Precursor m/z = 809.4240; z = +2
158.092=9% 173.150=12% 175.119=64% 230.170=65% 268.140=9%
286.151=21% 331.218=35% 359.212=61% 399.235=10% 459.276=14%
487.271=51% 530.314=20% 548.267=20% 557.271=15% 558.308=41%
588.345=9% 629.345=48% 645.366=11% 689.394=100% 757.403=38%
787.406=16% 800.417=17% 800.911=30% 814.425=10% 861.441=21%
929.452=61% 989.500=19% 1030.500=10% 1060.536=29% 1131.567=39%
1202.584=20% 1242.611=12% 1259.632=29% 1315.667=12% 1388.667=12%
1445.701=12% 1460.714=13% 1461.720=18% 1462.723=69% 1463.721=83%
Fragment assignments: y(1) = 175.12 | y(5) = 588.35 | y(6) = 689.39 | y(8) = 861.44 | y(9) = 989.50 | y(10) = 1060.54 | y(12) = 1259.63 | b(1) = 359.21 | b(2) = 487.27 | b(3) = 558.31 | b(4) = 629.35 | b(5) = 757.40 | b(6) = 814.43 | b(7) = 929.45 | b(8) = 1030.50 | b(10) = 1202.58 | b(11) = 1315.67 | y(1)-NH3 = 158.09 | y(2)-NH3 = 286.15 | y(3)-NH3 = 399.24 | y(12)-NH3 = 1242.61 | a(1) = 331.22 | a(2) = 459.28 | a(3) = 530.31 | precursor-H2O++ = 800.42 | precursor-NH3++ = 800.91 | intact tag = 230.17
Candidates: {"(+229.16)-EQAAQGDTTALQR": "99%"}
Matched intensity: 72%; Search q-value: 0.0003; Protein's organism: Rattus norvegicus; Neutral mass: 1616.833 Da; Order not fixed by the main ion series: T9-A10

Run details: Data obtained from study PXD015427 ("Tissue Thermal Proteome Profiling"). Origin (species): Rattus norvegicus. Proteolysis: trypsin. For these measurements the instrument was Q Exactive and fragmentation was done by HCD.